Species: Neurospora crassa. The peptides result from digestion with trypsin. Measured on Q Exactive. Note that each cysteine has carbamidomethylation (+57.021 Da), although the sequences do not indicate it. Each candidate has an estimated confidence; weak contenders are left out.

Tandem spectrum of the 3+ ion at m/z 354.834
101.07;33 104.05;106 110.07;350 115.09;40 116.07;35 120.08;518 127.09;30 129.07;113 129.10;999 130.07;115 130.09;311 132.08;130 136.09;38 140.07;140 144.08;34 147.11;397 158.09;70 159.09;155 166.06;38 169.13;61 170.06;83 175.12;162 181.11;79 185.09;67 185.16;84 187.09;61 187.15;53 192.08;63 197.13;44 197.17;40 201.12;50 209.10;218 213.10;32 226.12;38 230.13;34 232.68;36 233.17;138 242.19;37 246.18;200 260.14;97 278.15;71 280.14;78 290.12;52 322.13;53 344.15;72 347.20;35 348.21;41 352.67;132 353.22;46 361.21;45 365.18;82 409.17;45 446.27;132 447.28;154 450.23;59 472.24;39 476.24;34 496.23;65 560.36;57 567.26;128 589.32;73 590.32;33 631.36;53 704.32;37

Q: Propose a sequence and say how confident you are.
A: TWAHAMSMK (very strong)

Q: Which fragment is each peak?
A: y1-H2O (129.10) | y1 (147.11) | Imm-H (110.07) | y1-NH3 (130.09) | Imm-W (159.09) | y6²⁺ (352.67) | b5 (567.26) | Imm-M (104.05) | a2 (260.14) | y3 (365.18) | internal AHA (280.14) | y6-NH3²⁺ (344.15) | y2 (278.15) | b4 (496.23) | internal AMS (290.12) | y6 (704.32)

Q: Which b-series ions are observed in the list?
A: b4 and b5.

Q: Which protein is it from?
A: Signal recognition particle subunit SRP68 (NCU10927, A7UWE1), residues 76 to 84.

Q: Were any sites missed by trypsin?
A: Zero.

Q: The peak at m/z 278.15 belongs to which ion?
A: Peak m/z 278.15 -> y2: the last 2 residues (MK), charge 1+.